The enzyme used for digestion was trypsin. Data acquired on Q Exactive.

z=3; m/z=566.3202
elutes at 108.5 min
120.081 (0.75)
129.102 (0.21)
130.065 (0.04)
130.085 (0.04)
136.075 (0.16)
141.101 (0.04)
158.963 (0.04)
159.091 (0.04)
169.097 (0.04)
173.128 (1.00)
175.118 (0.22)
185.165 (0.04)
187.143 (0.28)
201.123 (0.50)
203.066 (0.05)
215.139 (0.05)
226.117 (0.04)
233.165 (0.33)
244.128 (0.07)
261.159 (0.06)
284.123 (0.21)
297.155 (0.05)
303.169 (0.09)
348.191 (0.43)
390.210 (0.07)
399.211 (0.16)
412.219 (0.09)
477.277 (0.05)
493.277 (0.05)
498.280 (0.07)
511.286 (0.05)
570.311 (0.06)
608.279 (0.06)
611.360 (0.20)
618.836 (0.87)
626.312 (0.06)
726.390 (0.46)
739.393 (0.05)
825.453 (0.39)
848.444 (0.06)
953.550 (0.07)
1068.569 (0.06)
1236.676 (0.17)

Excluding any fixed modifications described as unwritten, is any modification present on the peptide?
No modifications to list.

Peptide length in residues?
A total of 15 residues.

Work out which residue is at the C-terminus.
Arginine, written R.

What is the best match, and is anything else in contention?
- SLFIPADKVDLVSHR (prob. 99%)

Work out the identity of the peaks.
y1 175.12; y3 399.21; y4 498.28; y5 611.36; y6 726.39; y7 825.45; y8 953.55; y8²⁺ 477.28; y9 1068.57; y10²⁺ 570.31; y11 1236.68; y11²⁺ 618.84; b2 201.12; b3 348.19; a2 173.13; internal PA-CO 141.10; internal PA 169.10; internal LF-CO 233.17; internal DK 244.13; internal LF 261.16; internal PAD 284.12; internal PADK 412.22; internal PADKV 511.29; internal PADKVD 626.31; immonium F 120.08

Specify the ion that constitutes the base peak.
Ion a2 is the peak at m/z 173.128: the first 2 residues (SL), charge 1+, minus CO.

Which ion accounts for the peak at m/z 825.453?
Identity of m/z 825.453: y7 - the last 7 residues (VDLVSHR), charge 1+.